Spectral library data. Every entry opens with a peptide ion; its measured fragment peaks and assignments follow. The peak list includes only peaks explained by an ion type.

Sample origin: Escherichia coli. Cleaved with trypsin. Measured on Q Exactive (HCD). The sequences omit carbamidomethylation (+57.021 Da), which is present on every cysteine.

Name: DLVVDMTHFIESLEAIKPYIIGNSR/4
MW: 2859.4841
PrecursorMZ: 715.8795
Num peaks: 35
201.086 2 int(EA)
201.123 95 a2+
229.118 47 b2+
233.128 3 int(PY-CO)
239.113 2 int(TH)
242.186 4 int(IK)
243.133 3 int(IE)
261.123 6 int(PY)
285.133 3 int(HF)
314.171 6 int(VVD)
328.186 11 b3+
374.207 5 int(PYI)
401.202 2 int(SLEA)
433.215 12 y4+
460.252 5 y8++
485.179 3 int(DMTH)
524.300 8 y9++
546.300 12 y5+
659.384 8 y6+
680.883 3 y12++
773.743 3 y20+++
780.936 3 y14++
812.088 4 y21+++
822.445 7 y7+
845.106 7 y22+++
845.445 12 y22+++ isotope
878.129 4 y23+++
902.001 5 y16++
919.498 100 y8+
975.540 6 y17++
1044.066 3 y18++
1044.567 5 y18++ isotope
1047.593 18 y9+
1231.722 5 y11+
1360.750 3 y12+
Conf.: confident, 99%